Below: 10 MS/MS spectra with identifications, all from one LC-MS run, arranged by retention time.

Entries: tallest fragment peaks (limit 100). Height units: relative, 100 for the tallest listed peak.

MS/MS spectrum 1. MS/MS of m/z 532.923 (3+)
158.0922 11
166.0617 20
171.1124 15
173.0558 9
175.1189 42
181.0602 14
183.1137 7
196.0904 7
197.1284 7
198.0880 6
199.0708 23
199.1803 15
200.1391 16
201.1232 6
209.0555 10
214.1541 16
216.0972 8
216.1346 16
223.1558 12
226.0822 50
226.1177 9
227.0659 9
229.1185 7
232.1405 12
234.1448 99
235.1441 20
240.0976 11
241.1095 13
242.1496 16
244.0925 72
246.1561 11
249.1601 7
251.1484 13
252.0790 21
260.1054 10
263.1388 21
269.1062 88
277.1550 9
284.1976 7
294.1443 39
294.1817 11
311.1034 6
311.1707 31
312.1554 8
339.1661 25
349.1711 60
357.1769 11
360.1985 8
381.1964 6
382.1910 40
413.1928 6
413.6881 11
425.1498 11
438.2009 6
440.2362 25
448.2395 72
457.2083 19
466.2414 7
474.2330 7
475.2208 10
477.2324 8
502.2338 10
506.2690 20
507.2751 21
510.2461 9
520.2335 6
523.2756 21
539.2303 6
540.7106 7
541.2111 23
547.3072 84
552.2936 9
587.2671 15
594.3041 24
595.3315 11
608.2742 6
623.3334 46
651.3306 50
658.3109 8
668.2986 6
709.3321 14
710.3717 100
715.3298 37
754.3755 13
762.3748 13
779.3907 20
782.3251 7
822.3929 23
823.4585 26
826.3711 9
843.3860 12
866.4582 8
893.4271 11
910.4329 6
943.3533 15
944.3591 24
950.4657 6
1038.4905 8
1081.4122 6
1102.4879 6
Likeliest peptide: MHILGAMQGAM[+15.9949]GHAR
Probability correct: 0.99
Precursor neutral mass: 1595.747 Da
Order not fixed by the main ion series: M1-H2, G12-H13
Fragment matches:
158.0922,y1-NH3
175.1189,y1
241.1095,a2
242.1496,LGA internal
246.1561,y2
260.1054,GAM internal
269.1062,b2
284.1976,ILG internal
382.1910,b3
413.6881,y8-NH3²⁺
440.2362,y4
523.2756,y5-CH4SO
552.2936,b5
587.2671,y5
623.3334,b6
651.3306,y7-CH4SO
658.3109,y6
715.3298,y7
754.3755,b7
779.3907,y8-CH4SO
843.3860,y8
910.4329,y9-CH4SO
1038.4905,y11-CH4SO
1102.4879,y11
Likely interfering peptide: ENIYVVDSK [z=2] - y2 234.1448, b2 244.0925, y3 349.1711, b3 357.1769, y4 448.2395, y5 547.3072, y6 710.3717, y7 823.4585

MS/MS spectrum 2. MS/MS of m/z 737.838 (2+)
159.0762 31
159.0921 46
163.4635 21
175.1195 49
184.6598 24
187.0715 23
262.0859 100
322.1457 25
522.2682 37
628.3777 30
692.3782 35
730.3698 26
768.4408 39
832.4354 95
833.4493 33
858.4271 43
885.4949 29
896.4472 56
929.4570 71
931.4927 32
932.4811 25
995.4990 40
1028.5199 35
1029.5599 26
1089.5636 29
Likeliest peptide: ADAGTYGM[+15.9949]GIM[+15.9949]TVR
Probability correct: 0.90
Precursor neutral mass: 1473.661 Da
Order not fixed by the main ion series: A1-D2, A3-Y6, G7-M8, G9-I10, M11-V13
Fragment matches:
159.0762,a2
175.1195,y1
187.0715,b2
262.0859,GM[+15.9949]G internal
522.2682,y4
628.3777,y6-CH4SO
692.3782,y6
832.4354,y8-CH4SO
896.4472,y8
995.4990,y9-CH4SO

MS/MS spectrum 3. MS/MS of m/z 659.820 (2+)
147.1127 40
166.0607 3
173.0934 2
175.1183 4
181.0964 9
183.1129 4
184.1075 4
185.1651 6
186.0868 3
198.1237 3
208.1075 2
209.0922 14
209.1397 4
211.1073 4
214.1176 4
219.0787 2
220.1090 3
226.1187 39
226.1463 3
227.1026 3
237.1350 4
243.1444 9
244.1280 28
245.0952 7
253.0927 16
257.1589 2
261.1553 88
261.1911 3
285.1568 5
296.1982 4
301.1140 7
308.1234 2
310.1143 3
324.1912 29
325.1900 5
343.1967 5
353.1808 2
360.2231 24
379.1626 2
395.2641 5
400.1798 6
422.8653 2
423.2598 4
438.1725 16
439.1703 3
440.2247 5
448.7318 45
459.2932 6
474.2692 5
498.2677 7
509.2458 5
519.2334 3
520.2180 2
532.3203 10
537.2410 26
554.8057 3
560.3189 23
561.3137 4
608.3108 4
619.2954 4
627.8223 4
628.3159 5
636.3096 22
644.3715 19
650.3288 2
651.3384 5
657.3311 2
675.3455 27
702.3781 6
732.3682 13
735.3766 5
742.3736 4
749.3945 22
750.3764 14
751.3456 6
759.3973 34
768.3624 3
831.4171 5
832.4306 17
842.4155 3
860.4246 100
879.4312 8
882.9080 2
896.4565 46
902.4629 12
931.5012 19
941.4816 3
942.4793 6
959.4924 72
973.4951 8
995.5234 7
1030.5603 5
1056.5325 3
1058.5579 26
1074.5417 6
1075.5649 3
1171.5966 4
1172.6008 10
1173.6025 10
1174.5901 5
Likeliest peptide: M[+15.9949]PTAAELDEAVR
Probability correct: 0.90
Precursor neutral mass: 1317.625 Da
Order not fixed by the main ion series: L7-D8, E9-V11
Fragment matches:
175.1183,y1
181.0964,b2-CH4SO
245.0952,b2
257.1589,y2-NH3
353.1808,b4-CH4SO
474.2692,y4
627.8223,parent-CH4SO²⁺
702.3781,y6
831.4171,y7
902.4629,y8
973.4951,y9
1056.5325,y10-H2O
1074.5417,y10
1171.5966,y11

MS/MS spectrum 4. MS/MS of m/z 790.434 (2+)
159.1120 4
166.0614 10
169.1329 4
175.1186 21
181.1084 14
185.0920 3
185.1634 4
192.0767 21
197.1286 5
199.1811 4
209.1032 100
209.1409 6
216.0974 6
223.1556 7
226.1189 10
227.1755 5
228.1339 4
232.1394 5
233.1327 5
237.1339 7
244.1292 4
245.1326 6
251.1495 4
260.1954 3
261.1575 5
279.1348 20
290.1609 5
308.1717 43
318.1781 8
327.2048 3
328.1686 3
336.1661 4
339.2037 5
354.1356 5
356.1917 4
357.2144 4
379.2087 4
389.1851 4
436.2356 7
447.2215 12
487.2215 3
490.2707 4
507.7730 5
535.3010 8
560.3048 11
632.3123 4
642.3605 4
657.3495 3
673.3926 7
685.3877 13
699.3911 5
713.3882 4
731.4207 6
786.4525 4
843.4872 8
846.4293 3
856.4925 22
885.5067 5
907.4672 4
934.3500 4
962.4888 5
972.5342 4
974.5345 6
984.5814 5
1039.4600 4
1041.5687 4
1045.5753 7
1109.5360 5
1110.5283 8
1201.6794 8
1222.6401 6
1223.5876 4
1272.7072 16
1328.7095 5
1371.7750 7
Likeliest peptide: AHVAGVAMGLILEGNK
Probability correct: 0.99
Precursor neutral mass: 1578.853 Da
Order not fixed by the main ion series: A1-H2, G9-L10, N15-K16
Fragment matches:
181.1084,a2
199.1811,LI-CO internal
209.1032,b2
209.1409,HV-CO internal
227.1755,LI internal
228.1339,VAG internal
237.1339,HV internal
244.1292,y2-NH3
261.1575,y2
290.1609,b3-H2O
308.1717,b3
318.1781,y3
327.2048,VAGV internal
379.2087,b4
436.2356,b5
447.2215,y4
535.3010,b6
560.3048,y5
673.3926,y6
843.4872,y8
907.4672,b10
974.5345,y9
1045.5753,y10
1201.6794,y12
1272.7072,y13
1371.7750,y14

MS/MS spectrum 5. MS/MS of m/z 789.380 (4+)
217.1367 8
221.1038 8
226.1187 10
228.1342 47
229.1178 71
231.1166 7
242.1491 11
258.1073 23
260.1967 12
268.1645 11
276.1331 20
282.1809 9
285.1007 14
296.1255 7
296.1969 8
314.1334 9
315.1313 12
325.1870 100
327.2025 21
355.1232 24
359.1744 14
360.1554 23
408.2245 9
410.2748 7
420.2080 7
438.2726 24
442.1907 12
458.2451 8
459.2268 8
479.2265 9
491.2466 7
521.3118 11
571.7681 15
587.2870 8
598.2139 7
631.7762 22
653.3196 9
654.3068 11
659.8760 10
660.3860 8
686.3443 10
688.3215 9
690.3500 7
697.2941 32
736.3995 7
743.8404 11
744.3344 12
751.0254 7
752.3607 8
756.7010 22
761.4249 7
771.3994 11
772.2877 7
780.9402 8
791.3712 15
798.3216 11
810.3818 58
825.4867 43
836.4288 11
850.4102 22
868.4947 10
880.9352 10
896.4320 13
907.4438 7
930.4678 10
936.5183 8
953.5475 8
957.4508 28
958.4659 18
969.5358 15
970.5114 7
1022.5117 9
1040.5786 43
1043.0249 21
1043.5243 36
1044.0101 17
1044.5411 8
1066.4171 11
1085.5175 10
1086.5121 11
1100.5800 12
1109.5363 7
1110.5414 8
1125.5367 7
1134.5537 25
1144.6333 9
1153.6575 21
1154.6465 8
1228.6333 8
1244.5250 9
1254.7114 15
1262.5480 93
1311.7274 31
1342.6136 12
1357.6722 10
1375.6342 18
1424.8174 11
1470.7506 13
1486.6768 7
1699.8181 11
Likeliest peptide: M[+15.9949]HPSEVLFQGEAIPVQLPVC[+57.0215]DHYAGSEK
Probability correct: 0.99
Precursor neutral mass: 3153.491 Da
Order not fixed by the main ion series: M1-H2, P3-V6, E11-A12, P14-V15, P18-V19, C20-D21, G25-K28
Fragment matches:
221.1038,b2-CH4SO
258.1073,GEA internal
282.1809,AIP internal
285.1007,b2
296.1255,PSE-H2O internal
314.1334,PSE internal
315.1313,QGE internal
325.1870,PVQ internal
420.2080,y4
438.2726,IPVQ internal
479.2265,b8²⁺
491.2466,y5
571.7681,b10²⁺
631.7762,y11²⁺
654.3068,y6
688.3215,y12²⁺
697.2941,b6
743.8404,y13-NH3²⁺
752.3607,y13²⁺
791.3712,y7
810.3818,b7
850.4102,y15²⁺
957.4508,b8
1066.4171,y9
1085.5175,b9
1086.5121,b9 iso1
1244.5250,y11-H2O
1262.5480,y11
1342.6136,b12
1375.6342,y12
1486.6768,y13-NH3
1699.8181,y15

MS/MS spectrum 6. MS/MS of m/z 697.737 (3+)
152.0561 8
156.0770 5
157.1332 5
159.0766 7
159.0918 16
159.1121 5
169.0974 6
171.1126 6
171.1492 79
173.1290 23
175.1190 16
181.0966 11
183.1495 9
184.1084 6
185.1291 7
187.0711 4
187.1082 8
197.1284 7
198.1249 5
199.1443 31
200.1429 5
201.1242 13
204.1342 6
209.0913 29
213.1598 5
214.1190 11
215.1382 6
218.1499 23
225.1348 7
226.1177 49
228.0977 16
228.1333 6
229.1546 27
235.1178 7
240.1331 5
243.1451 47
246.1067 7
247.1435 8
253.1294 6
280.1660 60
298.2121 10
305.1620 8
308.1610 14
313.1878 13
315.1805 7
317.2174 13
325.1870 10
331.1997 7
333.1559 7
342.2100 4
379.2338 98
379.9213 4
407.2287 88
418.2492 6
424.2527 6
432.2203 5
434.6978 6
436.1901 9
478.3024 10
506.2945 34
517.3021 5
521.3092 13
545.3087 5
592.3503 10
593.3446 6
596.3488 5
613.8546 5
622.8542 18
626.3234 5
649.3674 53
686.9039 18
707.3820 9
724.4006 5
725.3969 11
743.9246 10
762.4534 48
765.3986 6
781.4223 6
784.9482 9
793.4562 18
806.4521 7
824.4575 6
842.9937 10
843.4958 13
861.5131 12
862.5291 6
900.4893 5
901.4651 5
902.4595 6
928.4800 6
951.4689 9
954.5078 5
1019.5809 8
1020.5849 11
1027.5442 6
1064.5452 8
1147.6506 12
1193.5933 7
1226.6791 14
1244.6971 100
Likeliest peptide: [-17.0265]-QPVVVVNKPGAGTVLGAGFVAK
Probability correct: 0.99
Precursor neutral mass: 2090.189 Da
Order not fixed by the main ion series: Q1-P2, G10-A11, G12-T13, G18-F19, A21-K22
Fragment matches:
159.0766,GT internal
159.1121,y3²⁺
171.1126,LG internal
171.1492,VV-CO internal
181.0966,a2
197.1284,PV internal
199.1443,VV internal
201.1242,y2-NH3
209.0913,b2
213.1598,VL internal
214.1190,VN internal
218.1499,y2
226.1177,PGA internal
243.1451,NK internal
247.1435,FV internal
280.1660,a3
298.2121,VVV internal
308.1610,b3
313.1878,VVN internal
317.2174,y3
325.1870,y7²⁺
333.1559,GAGF internal
379.2338,a4
407.2287,b4
424.2527,b8²⁺
478.3024,a5
506.2945,b5
521.3092,y5
592.3503,y6
613.8546,y14-H2O²⁺
622.8542,y14²⁺
649.3674,y7
686.9039,y15²⁺
743.9246,y16²⁺
762.4534,y8
784.9482,y17-NH3²⁺
793.4562,y17²⁺
842.9937,y18²⁺
843.4958,y18²⁺ iso1
861.5131,y9
1019.5809,y11
1147.6506,y13
1226.6791,y14-H2O
1244.6971,y14

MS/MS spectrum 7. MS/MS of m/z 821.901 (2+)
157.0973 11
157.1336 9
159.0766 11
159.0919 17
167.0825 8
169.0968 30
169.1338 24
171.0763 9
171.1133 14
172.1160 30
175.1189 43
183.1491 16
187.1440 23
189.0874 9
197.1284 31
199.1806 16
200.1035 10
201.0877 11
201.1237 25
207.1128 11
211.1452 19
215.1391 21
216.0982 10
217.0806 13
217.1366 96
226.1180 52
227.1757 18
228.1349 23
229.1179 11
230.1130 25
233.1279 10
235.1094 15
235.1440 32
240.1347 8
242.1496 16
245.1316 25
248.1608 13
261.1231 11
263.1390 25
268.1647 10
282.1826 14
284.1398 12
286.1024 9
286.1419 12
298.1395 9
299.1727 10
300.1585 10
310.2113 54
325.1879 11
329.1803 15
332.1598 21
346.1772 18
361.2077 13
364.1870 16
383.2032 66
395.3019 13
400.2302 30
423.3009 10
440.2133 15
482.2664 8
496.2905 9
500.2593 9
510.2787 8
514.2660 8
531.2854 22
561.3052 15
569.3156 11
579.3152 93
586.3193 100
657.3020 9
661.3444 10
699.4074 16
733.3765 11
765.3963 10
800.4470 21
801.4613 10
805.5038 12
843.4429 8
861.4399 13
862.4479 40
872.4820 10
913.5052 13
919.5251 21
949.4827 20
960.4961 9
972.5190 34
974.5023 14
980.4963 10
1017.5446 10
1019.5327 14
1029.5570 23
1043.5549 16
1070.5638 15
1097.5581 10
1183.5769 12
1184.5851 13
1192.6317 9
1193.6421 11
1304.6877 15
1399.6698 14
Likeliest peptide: MLNTSFSPWPSFTK
Probability correct: 0.99
Precursor neutral mass: 1641.787 Da
Order not fixed by the main ion series: M1-L2, N3-T4, S5-F6, S11-F12, T13-K14
Fragment matches:
159.0919,immonium W
217.1366,a2
245.1316,b2
248.1608,y2
482.2664,y4
561.3052,y5-H2O
579.3152,y5
765.3963,y6
862.4479,y7
949.4827,y8
1183.5769,y10
1184.5851,y10 iso1
Likely interfering peptide: VYTIGGAQAVGALAYGTATLPQVDK [z=3] - b2 263.1390, y3 361.2077, b3 364.1870, y5 586.3193, y6 699.4074, b11 1017.5446, y10 1029.5570, y11 1192.6317

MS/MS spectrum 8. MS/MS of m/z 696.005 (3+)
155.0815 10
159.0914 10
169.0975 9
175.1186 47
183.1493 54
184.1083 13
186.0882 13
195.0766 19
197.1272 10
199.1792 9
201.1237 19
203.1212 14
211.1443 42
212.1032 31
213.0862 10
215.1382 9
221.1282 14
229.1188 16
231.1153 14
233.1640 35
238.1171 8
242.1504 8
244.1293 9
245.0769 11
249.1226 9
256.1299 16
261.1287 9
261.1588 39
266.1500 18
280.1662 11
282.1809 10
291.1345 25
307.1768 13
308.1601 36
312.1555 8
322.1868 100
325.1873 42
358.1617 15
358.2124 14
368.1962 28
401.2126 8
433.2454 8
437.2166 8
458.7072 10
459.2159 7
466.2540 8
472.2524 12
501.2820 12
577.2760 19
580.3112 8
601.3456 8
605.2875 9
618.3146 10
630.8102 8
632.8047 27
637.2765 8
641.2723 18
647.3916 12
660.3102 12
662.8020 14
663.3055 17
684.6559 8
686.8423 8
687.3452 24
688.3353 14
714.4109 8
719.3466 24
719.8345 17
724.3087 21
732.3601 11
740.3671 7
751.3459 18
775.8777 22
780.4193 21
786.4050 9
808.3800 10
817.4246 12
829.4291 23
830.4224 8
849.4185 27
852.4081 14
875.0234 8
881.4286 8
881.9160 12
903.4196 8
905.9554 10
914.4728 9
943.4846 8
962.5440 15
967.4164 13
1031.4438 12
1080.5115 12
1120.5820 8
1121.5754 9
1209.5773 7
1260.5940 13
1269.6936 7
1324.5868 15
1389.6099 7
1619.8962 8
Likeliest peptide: NPLFLLDEIDKM[+15.9949]GM[+15.9949]DFR
Probability correct: 0.99
Precursor neutral mass: 2084.993 Da
Order not fixed by the main ion series: N1-P2, L6-D7, E8-I9, K11-M12, G13-M14
Fragment matches:
175.1186,y1
184.1083,a2
195.0766,b2-NH3
212.1032,b2
307.1768,b3-H2O
308.1601,b3-NH3
322.1868,y2
325.1873,b3
358.1617,LDE internal
358.2124,PLF internal
437.2166,y3
458.7072,y7²⁺
472.2524,b4
577.2760,y5-CH4SO
605.2875,y10-CH4SO²⁺
637.2765,y10²⁺
641.2723,y5
724.3087,y6-CH4SO
751.3459,y12²⁺
849.4185,y14-CH4SO²⁺
852.4081,y7-CH4SO
881.4286,y14²⁺
1031.4438,y8
1080.5115,y9-CH4SO
1324.5868,y11-CH4SO

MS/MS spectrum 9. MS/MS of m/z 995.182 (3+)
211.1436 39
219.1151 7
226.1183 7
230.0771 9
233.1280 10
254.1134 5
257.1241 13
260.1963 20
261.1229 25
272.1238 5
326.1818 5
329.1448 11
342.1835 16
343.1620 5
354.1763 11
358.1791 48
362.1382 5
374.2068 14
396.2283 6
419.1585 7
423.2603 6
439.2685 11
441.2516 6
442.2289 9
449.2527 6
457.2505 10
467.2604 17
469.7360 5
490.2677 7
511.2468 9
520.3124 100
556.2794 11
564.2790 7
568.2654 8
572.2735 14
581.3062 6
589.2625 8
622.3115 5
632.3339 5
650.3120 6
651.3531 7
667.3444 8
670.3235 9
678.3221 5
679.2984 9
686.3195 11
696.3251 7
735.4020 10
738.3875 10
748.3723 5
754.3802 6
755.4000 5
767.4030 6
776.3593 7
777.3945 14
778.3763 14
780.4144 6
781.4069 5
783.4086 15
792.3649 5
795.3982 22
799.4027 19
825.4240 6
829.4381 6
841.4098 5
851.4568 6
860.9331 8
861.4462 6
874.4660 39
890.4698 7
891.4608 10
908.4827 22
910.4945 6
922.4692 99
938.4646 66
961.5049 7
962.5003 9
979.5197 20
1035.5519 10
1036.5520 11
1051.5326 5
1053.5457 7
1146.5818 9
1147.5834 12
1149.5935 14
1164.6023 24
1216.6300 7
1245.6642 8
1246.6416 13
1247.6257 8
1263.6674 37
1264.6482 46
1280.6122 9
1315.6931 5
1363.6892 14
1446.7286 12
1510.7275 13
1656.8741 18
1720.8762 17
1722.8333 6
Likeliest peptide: GAGPALNDVLAGQVPIM[+15.9949]VDNLPSSMPYIK
Probability correct: 0.98
Precursor neutral mass: 2982.524 Da
Order not fixed by the main ion series: G1-A5, P15-I16, V18-D19, I28-K29
Fragment matches:
211.1436,PI internal
226.1183,AGP internal
230.0771,ND internal
233.1280,PY-CO internal
254.1134,PSS-H2O internal
257.1241,AGQ internal
260.1963,y2
261.1229,PY internal
272.1238,PSS internal
326.1818,y5²⁺
329.1448,NDV internal
343.1620,LND internal
354.1763,b5
358.1791,PIM[+15.9949] internal
362.1382,M[+15.9949]VD internal
374.2068,PYI internal
423.2603,y3
439.2685,a6
442.2289,LNDV internal
449.2527,b6-H2O
457.2505,VPIM[+15.9949] internal
467.2604,b6
511.2468,PALND internal
520.3124,y4
564.2790,b7-NH3
572.2735,PIM[+15.9949]VD internal
581.3062,b7
651.3531,y5
678.3221,b8-H2O
679.2984,b8-NH3
686.3195,PIM[+15.9949]VDN internal
696.3251,b8
738.3875,y6
767.4030,a9
777.3945,b9-H2O
778.3763,b9-NH3
795.3982,b9
825.4240,y7
860.9331,y15²⁺
890.4698,b10-H2O
891.4608,b10-NH3
908.4827,b10
922.4692,y8
961.5049,b11-H2O
962.5003,b11-NH3
979.5197,b11
1035.5519,y9
1036.5520,b12
1146.5818,b13-H2O
1147.5834,b13-NH3
1149.5935,y10
1164.6023,b13
1245.6642,b14-H2O
1246.6416,b14-NH3
1263.6674,b14
1315.6931,y24²⁺
1363.6892,y12
1446.7286,y13-CH4SO
1510.7275,y13
1656.8741,y15-CH4SO
1720.8762,y15

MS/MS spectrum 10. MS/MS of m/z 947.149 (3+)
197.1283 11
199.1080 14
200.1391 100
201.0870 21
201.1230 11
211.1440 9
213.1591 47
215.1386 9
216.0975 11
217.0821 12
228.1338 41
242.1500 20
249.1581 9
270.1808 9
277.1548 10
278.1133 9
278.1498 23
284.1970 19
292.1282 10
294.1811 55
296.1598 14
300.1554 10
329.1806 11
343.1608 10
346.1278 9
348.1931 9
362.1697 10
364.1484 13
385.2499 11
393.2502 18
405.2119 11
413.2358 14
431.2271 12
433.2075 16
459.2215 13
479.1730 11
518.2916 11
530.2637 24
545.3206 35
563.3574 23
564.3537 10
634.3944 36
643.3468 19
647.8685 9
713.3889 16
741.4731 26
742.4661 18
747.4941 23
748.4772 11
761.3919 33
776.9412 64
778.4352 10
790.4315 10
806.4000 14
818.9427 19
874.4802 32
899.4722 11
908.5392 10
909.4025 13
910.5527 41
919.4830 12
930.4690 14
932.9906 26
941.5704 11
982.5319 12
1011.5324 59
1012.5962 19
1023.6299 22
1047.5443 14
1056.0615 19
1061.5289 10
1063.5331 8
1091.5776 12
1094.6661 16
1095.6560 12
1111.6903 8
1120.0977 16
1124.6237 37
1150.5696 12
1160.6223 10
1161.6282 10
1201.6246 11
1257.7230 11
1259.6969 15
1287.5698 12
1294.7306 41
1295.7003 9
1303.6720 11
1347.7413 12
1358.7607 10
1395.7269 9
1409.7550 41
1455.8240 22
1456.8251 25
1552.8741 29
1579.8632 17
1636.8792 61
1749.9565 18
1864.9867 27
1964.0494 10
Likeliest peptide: LVAEYDSMYNTPPTYAIYIAGLVFK
Probability correct: 0.99
Precursor neutral mass: 2838.425 Da
Order not fixed by the main ion series: L1-V2, Y5-M8, Y9-T11, Y18-I19, G21-L22, F24-K25
Fragment matches:
197.1283,y3²⁺
213.1591,b2
242.1500,IAG internal
270.1808,GLV internal
277.1548,y2-NH3
278.1498,TPP-H2O internal
284.1970,b3
294.1811,y2
296.1598,TPP internal
300.1554,VAE internal
348.1931,YAI internal
362.1697,PTY internal
364.1484,AEY internal
393.2502,y3
405.2119,YIAG internal
413.2358,b4
433.2075,PTYA internal
459.2215,PPTY internal
530.2637,PPTYA internal
563.3574,y5
634.3944,y6
643.3468,PPTYAI internal
776.9412,y14²⁺
818.9427,y15-NH3²⁺
909.4025,b8
910.5527,y8
1023.6299,y9
1094.6661,y10
1257.7230,y11
1287.5698,b11
1358.7607,y12
1455.8240,y13
1456.8251,y13 iso1
1552.8741,y14
1636.8792,y15-NH3
1749.9565,y16-H2O

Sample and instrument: Sample from Cupriavidus metallidurans CH34. Sample conditions: medium: Tris-buffered mineral salt medium with sodium gluconate. Proteins were subjected to digestion with trypsin. Mass spectrometer Orbitrap Exploris 480, fragmentation HCD.